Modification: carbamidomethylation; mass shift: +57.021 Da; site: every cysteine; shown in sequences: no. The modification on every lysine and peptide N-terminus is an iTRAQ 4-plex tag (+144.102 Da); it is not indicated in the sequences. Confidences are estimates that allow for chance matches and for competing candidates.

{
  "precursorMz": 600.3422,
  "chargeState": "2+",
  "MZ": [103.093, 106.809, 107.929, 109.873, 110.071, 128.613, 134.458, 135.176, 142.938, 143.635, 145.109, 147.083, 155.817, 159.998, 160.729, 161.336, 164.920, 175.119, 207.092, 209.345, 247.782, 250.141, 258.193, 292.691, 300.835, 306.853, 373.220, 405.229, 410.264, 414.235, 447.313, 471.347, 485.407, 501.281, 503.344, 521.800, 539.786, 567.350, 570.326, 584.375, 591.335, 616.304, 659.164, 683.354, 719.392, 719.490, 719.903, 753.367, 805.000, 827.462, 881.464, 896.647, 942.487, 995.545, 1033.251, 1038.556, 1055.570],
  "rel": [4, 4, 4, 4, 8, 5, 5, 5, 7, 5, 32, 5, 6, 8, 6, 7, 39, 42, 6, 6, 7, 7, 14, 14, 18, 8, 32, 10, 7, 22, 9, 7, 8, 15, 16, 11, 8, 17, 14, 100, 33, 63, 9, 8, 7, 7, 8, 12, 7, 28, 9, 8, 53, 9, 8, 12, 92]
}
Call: LDQDHKR [99%]
Modifications: only the fixed ones | Elemental formula: C45[13C]6H86N16[15N]2O15 | Error: +3.0 ppm | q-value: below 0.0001 | Source protein: DnaJ homolog subfamily C member 3 (Dnajc3, Q91YW3) | Location: 251-257
Annotation:
- imm(H), 110.07
- tag ion, 145.11
- y1, 175.12
- b1, 258.19
- b2, 373.22
- y5-H2O++, 405.23
- HK internal, 410.26
- y5++, 414.24
- y2, 447.31
- b3, 501.28
- y3-NH3, 567.35
- y3, 584.38
- precursor-H2O++, 591.34
- b4, 616.30
- b5, 753.37
- y5, 827.46
- y6, 942.49

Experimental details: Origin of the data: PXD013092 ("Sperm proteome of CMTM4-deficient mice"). The sample was obtained from Mus musculus. The sample: material: sperm; itraq mix: Cmtm4 knockout and wild type. The proteins underwent trypsin digestion. For these measurements the instrument was Q Exactive.